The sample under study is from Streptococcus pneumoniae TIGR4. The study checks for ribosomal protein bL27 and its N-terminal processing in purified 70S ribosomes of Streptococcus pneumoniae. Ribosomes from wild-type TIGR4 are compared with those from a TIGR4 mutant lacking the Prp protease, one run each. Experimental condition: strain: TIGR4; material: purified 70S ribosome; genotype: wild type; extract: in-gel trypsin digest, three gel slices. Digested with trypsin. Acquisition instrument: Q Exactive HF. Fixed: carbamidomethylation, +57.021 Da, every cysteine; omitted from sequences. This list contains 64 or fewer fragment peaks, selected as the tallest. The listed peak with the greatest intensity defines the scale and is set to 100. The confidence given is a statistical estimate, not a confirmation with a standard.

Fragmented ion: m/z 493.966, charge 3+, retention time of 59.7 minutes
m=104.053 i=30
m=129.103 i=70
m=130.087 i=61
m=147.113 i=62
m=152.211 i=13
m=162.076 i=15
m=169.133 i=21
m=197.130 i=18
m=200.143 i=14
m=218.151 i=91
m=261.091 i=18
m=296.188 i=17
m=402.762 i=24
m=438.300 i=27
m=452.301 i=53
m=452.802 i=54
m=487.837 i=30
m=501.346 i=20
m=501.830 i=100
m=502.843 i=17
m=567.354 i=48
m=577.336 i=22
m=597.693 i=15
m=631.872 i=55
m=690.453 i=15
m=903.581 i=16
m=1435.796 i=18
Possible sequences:
* RRPAILPVVMEAK (0.99)
Backbone bonds with an ion: 6 of 12
Observed mass: 1478.876 Da
Order not fixed by the main ion series: R1-P7
Ion assignments:
m=104.053 i=30 (Imm-M)
m=129.103 i=70 (y1-H2O)
m=130.087 i=61 (y1-NH3)
m=147.113 i=62 (y1)
m=152.211 i=13 (unknown)
m=162.076 i=15 (unknown)
m=169.133 i=21 (internal PV-CO)
m=197.130 i=18 (internal PV)
m=200.143 i=14 (unknown)
m=218.151 i=91 (y2)
m=261.091 i=18 (internal ME)
m=296.188 i=17 (b2-NH3)
m=402.762 i=24 (b7^2)
m=438.300 i=27 (unknown)
m=452.301 i=53 (b8^2)
m=452.802 i=54 (b8^2 isotope)
m=487.837 i=30 (unknown)
m=501.346 i=20 (unknown)
m=501.830 i=100 (b9^2)
m=502.843 i=17 (unknown)
m=567.354 i=48 (b10^2)
m=577.336 i=22 (unknown)
m=597.693 i=15 (unknown)
m=631.872 i=55 (b11^2)
m=690.453 i=15 (b6-NH3)
m=903.581 i=16 (b8)
m=1435.796 i=18 (unknown)